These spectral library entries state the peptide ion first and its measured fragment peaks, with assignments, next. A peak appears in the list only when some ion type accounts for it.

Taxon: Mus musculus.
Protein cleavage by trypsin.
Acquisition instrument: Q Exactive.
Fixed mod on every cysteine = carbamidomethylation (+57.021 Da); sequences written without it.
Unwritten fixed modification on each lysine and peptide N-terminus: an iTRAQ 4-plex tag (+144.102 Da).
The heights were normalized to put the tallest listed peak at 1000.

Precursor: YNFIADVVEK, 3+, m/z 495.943
120.081 825 immonium F
136.076 461 immonium Y
145.109 256 tag ion
187.071 55 internal AD
291.215 1000 y1
308.173 94 b1
402.246 228 y2-H2O
420.259 406 y2
422.215 243 b2
519.331 312 y3
541.289 305 a3
569.284 571 b3
618.390 68 y4
682.368 216 b4
733.420 49 y5
753.404 52 b5
868.432 312 b6
Certainty: 0.99

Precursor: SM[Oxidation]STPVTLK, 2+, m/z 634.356
145.108 279 tag ion
204.146 31 a1
232.141 49 b1
291.214 1000 y1
404.299 181 y2
505.346 107 y3
549.244 32 b4-H2O
602.363 98 precursor-CH4SO²⁺
701.468 165 y5
802.517 31 y6
972.582 31 y8-CH4SO
Certainty: 0.90

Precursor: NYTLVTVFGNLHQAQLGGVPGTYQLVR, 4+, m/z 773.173
110.071 121 immonium H
120.081 200 immonium F
136.076 296 immonium Y
145.108 155 tag ion
155.081 84 internal PG
175.119 176 y1
256.129 60 internal PGT
259.152 71 b1
266.124 60 internal HQ
422.216 91 b2
458.254 103 y8-H2O²⁺
467.260 275 y8²⁺
505.253 164 b3-H2O
515.330 66 y4
523.263 157 b3
618.337 95 b4-H2O
636.347 272 b4
678.396 130 y5
735.417 222 b5
779.438 130 y6
816.444 83 b13²⁺
818.454 266 b6-H2O
836.464 450 b6
851.957 92 b14²⁺
915.986 93 b15²⁺
917.517 119 b7-H2O
933.516 1000 y8
Certainty: 0.98

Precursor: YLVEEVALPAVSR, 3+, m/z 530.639
102.055 196 immonium E
136.076 292 immonium Y
145.109 871 tag ion
158.092 112 y1-NH3
175.119 522 y1
265.158 331 y5²⁺
432.255 223 y4
520.325 330 b3
642.392 158 y6
649.370 360 b4
713.430 238 y7
778.410 1000 b5
877.480 243 b6
948.514 131 b7
Certainty: 0.99